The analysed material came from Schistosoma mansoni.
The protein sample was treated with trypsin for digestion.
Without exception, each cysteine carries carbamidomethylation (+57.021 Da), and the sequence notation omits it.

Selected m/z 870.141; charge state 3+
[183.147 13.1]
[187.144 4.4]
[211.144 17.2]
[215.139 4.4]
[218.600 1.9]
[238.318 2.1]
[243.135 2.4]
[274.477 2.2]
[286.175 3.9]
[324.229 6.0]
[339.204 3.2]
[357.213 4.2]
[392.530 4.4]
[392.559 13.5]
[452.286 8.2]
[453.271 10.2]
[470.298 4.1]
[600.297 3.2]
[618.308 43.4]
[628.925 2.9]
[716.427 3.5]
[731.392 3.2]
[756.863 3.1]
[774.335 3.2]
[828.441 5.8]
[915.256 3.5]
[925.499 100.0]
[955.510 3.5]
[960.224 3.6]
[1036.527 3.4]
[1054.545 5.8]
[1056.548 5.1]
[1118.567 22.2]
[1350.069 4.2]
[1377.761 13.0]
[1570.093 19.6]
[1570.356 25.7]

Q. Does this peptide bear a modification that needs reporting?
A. No.

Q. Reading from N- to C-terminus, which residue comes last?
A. Residue: lysine (K).

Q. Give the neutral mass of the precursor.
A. 2607.401 Da, which is the difference m/z − 1.00728 multiplied by 3.

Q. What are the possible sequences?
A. TLAALIEENYLPLIEPPLPGSTEK
Confidence: 99%

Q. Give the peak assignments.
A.
- a2, 187.144
- int LP, 211.144
- b2, 215.139
- int IE, 243.135
- b3, 286.175
- int LPL, 324.229
- b4-H2O, 339.204
- b4, 357.213
- b5-H2O, 452.286
- int PLIE, 453.271
- b5, 470.298
- y6-H2O, 600.297
- y6, 618.308
- y7, 731.392
- y8, 828.441
- y9, 925.499
- b9, 955.510
- y10-H2O, 1036.527
- y10, 1054.545
- b10, 1118.567
- y13, 1377.761

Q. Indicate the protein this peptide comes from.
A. Tyrosine--tRNA ligase (A0A3Q0KLH2), residues 649 to 672.

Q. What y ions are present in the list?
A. y6, y7, y8, y9, y10 and y13.

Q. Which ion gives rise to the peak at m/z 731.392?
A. The ion y7 gives the peak at m/z 731.392; it corresponds to the last 7 residues (LPGSTEK), charge 1+.

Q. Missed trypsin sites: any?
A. Missed sites: 0.